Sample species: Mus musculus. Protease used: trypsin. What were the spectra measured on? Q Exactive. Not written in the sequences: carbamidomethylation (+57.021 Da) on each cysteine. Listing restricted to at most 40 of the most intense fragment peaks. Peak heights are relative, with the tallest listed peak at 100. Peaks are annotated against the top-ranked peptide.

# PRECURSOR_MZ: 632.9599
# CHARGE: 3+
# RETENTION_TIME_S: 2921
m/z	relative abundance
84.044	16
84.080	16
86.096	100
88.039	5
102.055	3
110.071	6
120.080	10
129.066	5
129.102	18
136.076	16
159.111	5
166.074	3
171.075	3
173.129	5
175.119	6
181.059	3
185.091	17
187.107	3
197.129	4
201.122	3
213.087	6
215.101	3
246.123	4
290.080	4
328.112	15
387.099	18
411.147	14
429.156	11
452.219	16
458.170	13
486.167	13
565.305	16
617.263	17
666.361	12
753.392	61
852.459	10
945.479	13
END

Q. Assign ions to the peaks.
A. 84.044 (E-H2O immonium), 86.096 (L/I immonium), 88.039 (D immonium), 102.055 (a1), 136.076 (Y immonium), 159.111 (internal VS-CO), 173.129 (internal TV-CO), 175.119 (y1), 185.091 (internal PD-CO), 187.107 (internal VS), 201.122 (internal TV), 213.087 (internal PD), 215.101 (internal DV), 290.080 (b2), 328.112 (internal PDD), 387.099 (b3-H2O), 452.219 (y3), 486.167 (b4-H2O), 565.305 (y4), 617.263 (b5), 666.361 (y5), 753.392 (y6), 852.459 (y7)

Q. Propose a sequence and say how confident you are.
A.
1. ECDVLPDDTVSTLYNR [secure]

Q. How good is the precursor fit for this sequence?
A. Theoretical m/z = 632.9596, thus error = +0.4 ppm.

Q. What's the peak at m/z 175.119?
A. That peak, m/z 175.119, is y1: the last residue (R), charge 1+.

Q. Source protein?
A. Cytosolic 10-formyltetrahydrofolate dehydrogenase (Aldh1l1, Q8R0Y6), residues 151 to 166.